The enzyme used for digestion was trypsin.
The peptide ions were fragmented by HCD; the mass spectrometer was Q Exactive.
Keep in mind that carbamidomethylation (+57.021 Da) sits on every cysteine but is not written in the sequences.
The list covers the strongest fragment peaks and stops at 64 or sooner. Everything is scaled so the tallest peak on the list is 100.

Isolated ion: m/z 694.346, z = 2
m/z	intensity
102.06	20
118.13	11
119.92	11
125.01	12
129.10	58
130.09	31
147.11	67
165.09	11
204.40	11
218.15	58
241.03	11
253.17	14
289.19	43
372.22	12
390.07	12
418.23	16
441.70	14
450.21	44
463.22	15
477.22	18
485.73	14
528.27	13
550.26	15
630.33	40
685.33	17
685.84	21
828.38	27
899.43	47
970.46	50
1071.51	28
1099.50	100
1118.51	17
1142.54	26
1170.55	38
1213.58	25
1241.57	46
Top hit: IREEEGNAAEAAK (secure)
Calculated mass: 1386.6739 Da; Matched intensity: 84%; Bonds covered: 7 of 12; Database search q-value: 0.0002; Residues the ladder does not order: I1-R2, E3-N7
Matched peaks:
- y1, 147.11
- y2, 218.15
- y3, 289.19
- y4, 418.23
- y11, 1118.51
- b7, 828.38
- b8, 899.43
- b8^2, 450.21
- b9, 970.46
- b9^2, 485.73
- b10, 1099.50
- b10^2, 550.26
- b11, 1170.55
- b12, 1241.57
- y1-H2O, 129.10
- y1-NH3, 130.09
- b2-NH3, 253.17
- b8-NH3^2, 441.70
- b9-NH3^2, 477.22
- a10, 1071.51
- a11, 1142.54
- a12, 1213.58
- prec-H2O^2, 685.33
- prec-NH3^2, 685.84
- immonium E, 102.06